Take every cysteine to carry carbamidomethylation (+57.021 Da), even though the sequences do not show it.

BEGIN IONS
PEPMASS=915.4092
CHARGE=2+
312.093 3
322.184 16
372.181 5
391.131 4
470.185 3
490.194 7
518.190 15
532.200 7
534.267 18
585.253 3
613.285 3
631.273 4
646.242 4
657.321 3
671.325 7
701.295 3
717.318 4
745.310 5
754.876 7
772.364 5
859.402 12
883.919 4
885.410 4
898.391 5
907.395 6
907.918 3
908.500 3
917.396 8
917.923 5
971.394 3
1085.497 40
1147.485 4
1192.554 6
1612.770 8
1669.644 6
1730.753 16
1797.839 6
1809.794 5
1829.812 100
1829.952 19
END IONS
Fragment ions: 322.184 is y2 +FR | 534.267 is y4 +PD | 671.325 is y5 +H | 772.364 is y6 +T | 859.402 is y7 +S | 1085.497 is y9 +PE | 1730.753 is y14 | 518.190 is b4 | 631.273 is b5 +L | 745.310 is b6 +N | 490.194 is a4 | 717.318 is a6 | 1829.812 is precursor
Likeliest peptide: VCEELNPESTHPDFR
Reliability: almost certain
PTMs: only the fixed ones
Elemental formula: C77H116N22O28S
Monoisotopic mass: 1828.8050 Da
Matched intensity: 64%
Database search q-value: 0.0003
From protein: Dynein axonemal heavy chain 7 (Dnah7c, A0A087WR13)
Taxon: Mus musculus
Neutral mass: 1828.804 Da
Residues whose order the peaks leave open: C2-E4, P7-E8, P12-D13, F14-R15

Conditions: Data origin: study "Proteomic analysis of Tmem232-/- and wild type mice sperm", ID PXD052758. Species: Mus musculus. The protease here was trypsin. Mass spectrometer used: timsTOF Pro. Fragment peaks have been charge-reduced to 1+ wherever their charge could be determined.